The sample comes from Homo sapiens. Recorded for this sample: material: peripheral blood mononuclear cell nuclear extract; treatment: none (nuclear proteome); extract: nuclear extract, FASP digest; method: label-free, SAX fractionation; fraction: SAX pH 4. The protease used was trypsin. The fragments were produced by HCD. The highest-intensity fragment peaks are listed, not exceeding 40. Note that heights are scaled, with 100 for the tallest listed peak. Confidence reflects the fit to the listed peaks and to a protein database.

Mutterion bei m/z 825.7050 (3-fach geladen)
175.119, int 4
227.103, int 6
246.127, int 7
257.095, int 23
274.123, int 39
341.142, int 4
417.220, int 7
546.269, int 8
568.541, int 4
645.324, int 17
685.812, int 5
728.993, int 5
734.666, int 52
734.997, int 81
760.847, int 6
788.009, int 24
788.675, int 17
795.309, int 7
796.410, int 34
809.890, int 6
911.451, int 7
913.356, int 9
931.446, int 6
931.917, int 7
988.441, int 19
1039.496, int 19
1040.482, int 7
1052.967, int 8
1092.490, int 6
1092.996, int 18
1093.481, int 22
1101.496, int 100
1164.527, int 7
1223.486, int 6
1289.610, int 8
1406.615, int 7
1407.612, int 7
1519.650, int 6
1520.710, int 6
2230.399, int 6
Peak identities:
175.119,y1
417.220,y3
546.269,y4
796.410,y6
1039.496,y8
645.324,y10^2
809.890,y13^2
988.441,y16^2
1052.967,y17^2
1101.496,y18^2
734.666,y18^3
788.009,y19^3
274.123,b2
1092.490,y18-H2O^2
1092.996,y18-NH3^2
246.127,a2
227.103,internal PE
734.997,y18^3 M+1
Best candidate: IC[+57.0215]PENNEVDDHLQDHLENQR
Confidence: confident
Lower-ranked matches: none close
Mods: carbamidomethylation on C2 | Elemental formula: C100H155N33O39S | Calculated mass: 2474.0881 Da | Precursor error: +2.1 ppm | Matched intensity: 72% | Protein's organism: Homo sapiens